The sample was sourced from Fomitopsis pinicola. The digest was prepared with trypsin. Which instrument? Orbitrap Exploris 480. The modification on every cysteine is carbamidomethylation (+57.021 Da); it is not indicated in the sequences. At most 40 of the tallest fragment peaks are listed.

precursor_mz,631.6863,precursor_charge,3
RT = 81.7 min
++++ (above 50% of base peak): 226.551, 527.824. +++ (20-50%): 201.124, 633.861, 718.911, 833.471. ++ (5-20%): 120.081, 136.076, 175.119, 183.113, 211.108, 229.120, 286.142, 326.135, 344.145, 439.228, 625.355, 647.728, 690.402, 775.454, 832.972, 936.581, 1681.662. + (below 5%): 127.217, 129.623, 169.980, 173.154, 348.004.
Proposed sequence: EVDIGIPDPTGRLEILR
Estimated confidence: 90%
Modified residues: none
Precursor mass error: +0.2 ppm
Explained intensity: 64%
Cleavages seen: 7 of 16
Measured neutral mass: 1892.037 Da
Order not fixed by the main ion series: E1-V2, P7-D8, P9-L16
Annotated peaks: [(175.119, "y1"), (201.124, "a2"), (211.108, "b2-H2O"), (229.120, "b2"), (286.142, "int(DIG)"), (326.135, "b3-H2O"), (344.145, "b3"), (527.824, "y9++"), (625.355, "y11-NH3++"), (633.861, "y11++"), (690.402, "y12++"), (718.911, "y13++"), (775.454, "y14++"), (832.972, "y15++"), (833.471, "y15++ iso1")]